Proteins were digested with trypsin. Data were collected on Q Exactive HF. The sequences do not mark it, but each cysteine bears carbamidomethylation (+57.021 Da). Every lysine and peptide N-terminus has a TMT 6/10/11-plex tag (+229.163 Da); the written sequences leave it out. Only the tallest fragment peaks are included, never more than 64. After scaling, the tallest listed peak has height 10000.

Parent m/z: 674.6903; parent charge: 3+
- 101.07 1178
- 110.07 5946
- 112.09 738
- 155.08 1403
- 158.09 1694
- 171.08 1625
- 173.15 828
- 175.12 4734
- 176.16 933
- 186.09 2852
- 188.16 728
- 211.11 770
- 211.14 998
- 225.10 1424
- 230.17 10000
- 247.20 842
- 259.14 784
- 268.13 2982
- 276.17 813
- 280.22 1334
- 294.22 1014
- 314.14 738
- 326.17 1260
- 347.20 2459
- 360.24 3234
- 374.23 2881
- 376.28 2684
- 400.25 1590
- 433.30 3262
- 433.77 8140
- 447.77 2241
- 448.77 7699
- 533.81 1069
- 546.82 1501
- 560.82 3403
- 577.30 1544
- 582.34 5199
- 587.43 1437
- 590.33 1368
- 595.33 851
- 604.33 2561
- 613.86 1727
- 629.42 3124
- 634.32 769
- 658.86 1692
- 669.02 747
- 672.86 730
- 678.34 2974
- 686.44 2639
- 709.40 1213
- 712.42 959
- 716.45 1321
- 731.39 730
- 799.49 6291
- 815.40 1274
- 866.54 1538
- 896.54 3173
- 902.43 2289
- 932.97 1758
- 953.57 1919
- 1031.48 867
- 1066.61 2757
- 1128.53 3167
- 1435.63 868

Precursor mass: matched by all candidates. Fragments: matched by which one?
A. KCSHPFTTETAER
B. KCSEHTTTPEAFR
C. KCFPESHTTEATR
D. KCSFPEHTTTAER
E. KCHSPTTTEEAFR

The answer is KCFPESHTTEATR, option C. How many b and y ions match? 6 for A, 5 for B, 17 for C, 10 for D and 5 for E.

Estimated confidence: near certain, 99%
What each peak is: 110.07 is H immonium, 112.09 is R-NH3 immonium, 158.09 is y1-NH3+, 175.12 is y1+, 230.17 is cleaved tag, 259.14 is y2-NH3+, 276.17 is y2+, 294.22 is b1++, 314.14 is int. PES, 347.20 is y3+, 374.23 is b2++, 447.77 is b3++, 560.82 is b5++, 577.30 is y5+, 587.43 is b1+, 595.33 is b6-H2O++, 604.33 is b6++, 669.02 is precursor-NH3+++, 672.86 is b7++, 678.34 is y6+, 815.40 is y7+, 866.54 is a3+, 902.43 is y8+, 1031.48 is y9+, 1128.53 is y10+, 1435.63 is y12+